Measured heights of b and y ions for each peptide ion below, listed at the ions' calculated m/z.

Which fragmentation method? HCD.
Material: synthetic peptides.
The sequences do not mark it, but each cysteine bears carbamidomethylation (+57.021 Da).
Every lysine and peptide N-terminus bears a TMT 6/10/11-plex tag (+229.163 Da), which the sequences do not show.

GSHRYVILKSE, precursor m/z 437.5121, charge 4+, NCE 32
148.060	17	y1
235.092	25	y2
277.487	2	b5^3
310.510	3	b6^3
334.195	5	b4^2
348.205	2	b7^3
415.727	6	b5^2
465.261	33	b6^2
504.985	100	b9^3
521.803	41	b7^2
533.996	17	b10^3
578.345	7	b8^2
592.350	16	y3
705.434	4	y4

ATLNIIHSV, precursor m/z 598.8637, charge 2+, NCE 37
205.118	3	y2
228.134	1	y4^2
301.207	5	b1
342.177	26	y3
402.255	8	b2
455.261	2	y4
496.808	8	b7^2
515.339	13	b3
540.324	5	b8^2
629.382	100	b4
742.466	87	b5
855.550	46	b6

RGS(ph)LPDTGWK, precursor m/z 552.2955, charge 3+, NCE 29
193.639	4	b1^2
222.150	11	b2^2
281.681	6	y2^2
305.649	56	b3^2
360.716	5	y4^2
362.191	5	b4^2
376.276	76	y1
386.271	4	b1
466.756	45	y6^2
468.231	100	b6^2
518.755	6	b7^2
523.298	10	y7^2
562.355	54	y2
619.377	69	y3
640.305	6	b9^2
720.424	92	y4
723.375	7	b4
835.451	19	y5
932.504	84	y6
1045.588	7	y7

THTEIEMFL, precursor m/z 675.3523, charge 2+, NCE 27
279.170	14	y2
349.687	7	b4^2
406.229	9	b5^2
410.211	3	y3
468.277	1	b2
470.750	100	b6^2
536.271	57	b7^2
569.324	1	b3
609.805	10	b8^2
698.367	5	b4
811.451	5	b5
940.494	13	b6
1071.534	12	b7